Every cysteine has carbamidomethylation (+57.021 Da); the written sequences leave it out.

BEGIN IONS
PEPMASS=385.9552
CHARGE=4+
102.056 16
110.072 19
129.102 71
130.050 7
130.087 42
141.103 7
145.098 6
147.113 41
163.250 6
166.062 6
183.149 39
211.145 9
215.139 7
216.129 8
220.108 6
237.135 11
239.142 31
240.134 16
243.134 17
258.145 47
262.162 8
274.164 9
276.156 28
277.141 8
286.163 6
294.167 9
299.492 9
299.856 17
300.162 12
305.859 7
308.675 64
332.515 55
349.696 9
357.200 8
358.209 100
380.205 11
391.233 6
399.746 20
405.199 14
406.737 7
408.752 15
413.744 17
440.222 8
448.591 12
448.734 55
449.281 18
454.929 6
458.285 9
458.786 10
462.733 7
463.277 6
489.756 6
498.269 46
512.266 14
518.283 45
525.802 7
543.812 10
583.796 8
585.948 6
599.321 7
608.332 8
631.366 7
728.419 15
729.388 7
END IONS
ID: VHRPRS(ph)PILEEK - 99%
Formula: C64H110N21O21P
Theoretical neutral mass: 1539.7923 Da
Protein: Nucleosome-remodeling factor subunit BPTF (BPTF, Q12830)
Position in protein: 211-222
Organism: Homo sapiens
Neutral mass: 1539.792 Da
Annotated peaks:
358.209 → b6-H3PO4++
129.102 → y1-H2O
258.145 → y2-H2O
518.283 → y4
130.087 → y1-NH3
147.113 → y1
276.156 → y2
110.072 → immonium H
102.056 → immonium E
728.419 → y6
512.266 → b8++
405.199 → y3
237.135 → b2
631.366 → y5
406.737 → b7-H3PO4++
525.802 → y9-H3PO4++
463.277 → b8-H3PO4++

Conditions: The sample was taken from Homo sapiens. Sample conditions: material: cultured cells (cell line). The instrument used was Q Exactive HF.